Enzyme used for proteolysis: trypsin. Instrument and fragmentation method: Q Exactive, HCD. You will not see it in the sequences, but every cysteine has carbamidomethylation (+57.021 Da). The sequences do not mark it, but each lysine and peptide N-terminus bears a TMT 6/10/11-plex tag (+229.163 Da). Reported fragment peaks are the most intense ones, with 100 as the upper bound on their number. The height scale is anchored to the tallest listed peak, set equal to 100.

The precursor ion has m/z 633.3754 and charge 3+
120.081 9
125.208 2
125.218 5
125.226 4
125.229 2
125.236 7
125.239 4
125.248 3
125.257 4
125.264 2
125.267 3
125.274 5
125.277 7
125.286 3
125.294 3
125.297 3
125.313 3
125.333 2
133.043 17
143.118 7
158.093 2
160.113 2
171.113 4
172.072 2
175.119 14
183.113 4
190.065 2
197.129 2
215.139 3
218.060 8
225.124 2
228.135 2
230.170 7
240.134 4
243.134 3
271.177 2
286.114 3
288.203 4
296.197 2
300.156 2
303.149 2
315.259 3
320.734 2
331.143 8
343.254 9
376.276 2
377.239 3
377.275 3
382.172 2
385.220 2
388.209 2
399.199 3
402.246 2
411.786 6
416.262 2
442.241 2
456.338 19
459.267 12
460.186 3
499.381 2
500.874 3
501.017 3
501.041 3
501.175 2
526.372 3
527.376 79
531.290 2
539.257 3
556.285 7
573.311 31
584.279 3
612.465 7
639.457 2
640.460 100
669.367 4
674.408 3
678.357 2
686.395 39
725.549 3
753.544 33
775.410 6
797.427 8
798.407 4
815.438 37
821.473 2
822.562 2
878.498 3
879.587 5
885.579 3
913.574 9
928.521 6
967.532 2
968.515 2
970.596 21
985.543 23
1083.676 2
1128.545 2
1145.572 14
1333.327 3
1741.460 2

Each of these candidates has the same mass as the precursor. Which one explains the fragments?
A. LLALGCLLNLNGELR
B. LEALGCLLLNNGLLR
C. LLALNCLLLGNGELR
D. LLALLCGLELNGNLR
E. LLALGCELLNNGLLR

LLALLCGLELNGNLR, candidate D. Matched b and y ions: 10 for A, 4 for B, 6 for C, 18 for D and 7 for E.

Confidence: 99%
Fragment ions:
133.043  C(cam) immonium
143.118  int GL-CO
158.093  y1-NH3
171.113  int GL
172.072  int NG
175.119  y1
190.065  int CG-CO
215.139  int LE-CO
218.060  int CG
225.124  int LE-H2O
228.135  int LN
230.170  tag ion
243.134  int LE
271.177  y2-NH3
286.114  int NGN
288.203  y2
300.156  int GLE
315.259  a1
331.143  int LCG
343.254  b1
385.220  y3-NH3
399.199  int LNGN
402.246  y3
442.241  y4-NH3
456.338  b2
459.267  y4
460.186  int CGLE
499.381  a3
527.376  b3
556.285  y5-NH3
573.311  y5
612.465  a4
640.460  b4
669.367  y6-NH3
686.395  y6
725.549  a5
753.544  b5
797.427  y7-H2O
798.407  y7-NH3
815.438  y7
885.579  a6
913.574  b6
928.521  y8
967.532  y9-H2O
968.515  y9-NH3
970.596  b7
985.543  y9
1083.676  b8
1128.545  y10-NH3
1145.572  y10